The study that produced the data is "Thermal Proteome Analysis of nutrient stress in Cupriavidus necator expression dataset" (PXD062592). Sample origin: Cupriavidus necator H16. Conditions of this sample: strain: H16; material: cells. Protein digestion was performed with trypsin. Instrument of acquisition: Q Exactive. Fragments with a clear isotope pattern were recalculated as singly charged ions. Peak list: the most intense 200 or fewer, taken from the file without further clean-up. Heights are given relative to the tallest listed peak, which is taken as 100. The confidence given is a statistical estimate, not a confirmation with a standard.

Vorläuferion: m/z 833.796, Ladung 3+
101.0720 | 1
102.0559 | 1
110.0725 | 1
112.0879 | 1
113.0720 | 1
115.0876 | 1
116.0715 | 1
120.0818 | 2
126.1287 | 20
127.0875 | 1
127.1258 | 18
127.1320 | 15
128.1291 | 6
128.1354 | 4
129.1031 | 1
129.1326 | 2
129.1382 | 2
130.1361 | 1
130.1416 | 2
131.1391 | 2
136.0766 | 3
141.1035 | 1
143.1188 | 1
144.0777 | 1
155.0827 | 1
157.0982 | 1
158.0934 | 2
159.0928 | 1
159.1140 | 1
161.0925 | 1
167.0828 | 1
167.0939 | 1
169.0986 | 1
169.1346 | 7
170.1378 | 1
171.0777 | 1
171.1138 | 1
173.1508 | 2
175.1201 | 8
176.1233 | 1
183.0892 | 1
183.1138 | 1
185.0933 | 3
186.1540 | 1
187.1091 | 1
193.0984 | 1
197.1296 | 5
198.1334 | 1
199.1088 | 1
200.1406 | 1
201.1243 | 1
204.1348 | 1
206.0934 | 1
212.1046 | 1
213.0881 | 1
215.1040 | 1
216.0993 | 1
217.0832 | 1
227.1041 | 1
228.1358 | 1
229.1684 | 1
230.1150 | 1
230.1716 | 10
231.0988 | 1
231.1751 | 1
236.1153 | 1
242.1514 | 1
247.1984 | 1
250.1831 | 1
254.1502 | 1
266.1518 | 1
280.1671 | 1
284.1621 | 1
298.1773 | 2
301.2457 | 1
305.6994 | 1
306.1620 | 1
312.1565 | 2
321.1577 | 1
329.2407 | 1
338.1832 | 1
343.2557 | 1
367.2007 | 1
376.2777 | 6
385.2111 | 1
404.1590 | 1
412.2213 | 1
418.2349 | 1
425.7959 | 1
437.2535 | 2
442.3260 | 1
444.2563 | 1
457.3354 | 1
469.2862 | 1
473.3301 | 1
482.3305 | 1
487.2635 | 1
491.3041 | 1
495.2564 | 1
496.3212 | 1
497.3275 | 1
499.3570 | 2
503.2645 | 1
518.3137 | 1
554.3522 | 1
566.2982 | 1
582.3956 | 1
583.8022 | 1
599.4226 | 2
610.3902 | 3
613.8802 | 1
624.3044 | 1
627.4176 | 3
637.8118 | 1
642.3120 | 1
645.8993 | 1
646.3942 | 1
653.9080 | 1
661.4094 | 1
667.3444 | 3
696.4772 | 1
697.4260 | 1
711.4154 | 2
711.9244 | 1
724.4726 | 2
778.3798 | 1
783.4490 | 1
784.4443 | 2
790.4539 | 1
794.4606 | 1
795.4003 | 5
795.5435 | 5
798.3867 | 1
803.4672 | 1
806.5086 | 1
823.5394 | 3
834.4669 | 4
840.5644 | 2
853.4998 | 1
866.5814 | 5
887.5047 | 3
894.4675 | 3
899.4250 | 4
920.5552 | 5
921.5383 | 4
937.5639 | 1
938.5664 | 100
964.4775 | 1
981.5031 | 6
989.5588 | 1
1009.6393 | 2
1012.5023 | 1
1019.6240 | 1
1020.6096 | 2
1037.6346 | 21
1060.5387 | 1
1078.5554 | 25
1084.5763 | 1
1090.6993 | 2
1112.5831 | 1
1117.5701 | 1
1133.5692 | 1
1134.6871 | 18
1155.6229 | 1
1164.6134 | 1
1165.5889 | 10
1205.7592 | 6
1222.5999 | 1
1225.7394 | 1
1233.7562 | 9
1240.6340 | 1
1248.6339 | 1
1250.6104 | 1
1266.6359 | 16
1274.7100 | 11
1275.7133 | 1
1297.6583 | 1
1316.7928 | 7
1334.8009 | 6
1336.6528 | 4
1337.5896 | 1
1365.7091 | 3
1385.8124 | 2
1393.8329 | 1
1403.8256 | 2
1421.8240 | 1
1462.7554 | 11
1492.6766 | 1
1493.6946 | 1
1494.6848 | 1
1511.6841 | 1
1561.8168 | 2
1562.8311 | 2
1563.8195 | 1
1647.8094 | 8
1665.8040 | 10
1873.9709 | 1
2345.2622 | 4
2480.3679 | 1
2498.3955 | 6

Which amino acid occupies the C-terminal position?
Arginine, symbol R.

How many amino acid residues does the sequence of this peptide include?
Residues: 20.

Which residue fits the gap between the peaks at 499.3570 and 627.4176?
The gap is 128.0606, which matches glutamine (Q), residue mass 128.0586.

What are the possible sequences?
[+229.1629]-LRQPVDVPVTSPSVQTEVYR
Match confidence: confident
Alternatives: none

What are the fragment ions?
b6 = 938.5664, y9 = 1078.5554, b7 = 1037.6346, reporter ion = 126.1287, b8 = 1134.6871, reporter ion = 127.1258, y11 = 1266.6359, reporter ion = 127.1320, y13 = 1462.7554, whole tag = 230.1716, y10 = 1165.5889, b9 = 1233.7562, y1 = 175.1201, int PV-CO = 169.1346, b10-H2O = 1316.7928, a9 = 1205.7592, b10 = 1334.8009, reporter ion = 128.1291, y8 = 981.5031, a5 = 795.5435, y6 = 795.4003, int PV = 197.1296, b6-H2O = 920.5552, reporter ion = 128.1354, b6-NH3 = 921.5383, y12 = 1365.7091, b5 = 823.5394, immonium Y = 136.0766, y5 = 667.3444, int SP = 185.0933, y7 = 894.4675, b3 = 627.4176, b3-NH3 = 610.3902, int PVT = 298.1773, b11-H2O = 1403.8256, reporter ion = 129.1326, y14 = 1561.8168, b11²⁺ = 711.4154, reporter ion = 129.1382, y14 isotope = 1562.8311, a7 = 1009.6393, b7-NH3 = 1020.6096, y1-NH3 = 158.0934, reporter ion = 130.1416, y3 = 437.2535, reporter ion = 131.1391, a3 = 599.4226, b2 = 499.3570, b4 = 724.4726, int PVD = 312.1565, reporter ion = 130.1361, immonium Q = 101.0720, b11 = 1421.8240, b2²⁺ = 250.1831, int TE-H2O = 213.0881, b7-H2O = 1019.6240, y2 = 338.1832, int PVT-H2O = 280.1671, int VQ = 228.1358, int PSV = 284.1621, y9-H2O = 1060.5387, int PSVQ = 412.2213, int SP-CO = 157.0982, immonium R-NH3 = 112.0879, int SP-H2O = 167.0828, immonium E = 102.0559, a11 = 1393.8329, int PSV-H2O = 266.1518, int QT-H2O = 212.1046, whole tag isotope = 231.1751, b1 = 343.2557, y2-NH3 = 321.1577, y4 = 566.2982, a4 = 696.4772, b3-NH3²⁺ = 305.6994, int PV isotope = 198.1334, int SV-CO = 159.1140, b2-NH3 = 482.3305, y1 isotope = 176.1233, int VT-H2O = 183.1138, b13²⁺ = 803.4672, int PSVQTE = 642.3120, b5-NH3 = 806.5086, int QT = 230.1150, y11-H2O = 1248.6339, int SV = 187.1091, y8-NH3 = 964.4775, int SV-H2O = 169.0986, b13-H2O²⁺ = 794.4606, int PVTS = 385.2111, y6-NH3 = 778.3798, int VQ-CO = 200.1406, int VD = 215.1040, int VT = 201.1243, int TE = 231.0988, int PV-CO isotope = 170.1378

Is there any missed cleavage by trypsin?
No cut occurred after R2, so the count is 1.

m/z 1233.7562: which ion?
The ion b9 accounts for m/z 1233.7562: the first 9 residues (LRQPVDVPV), charge 1+.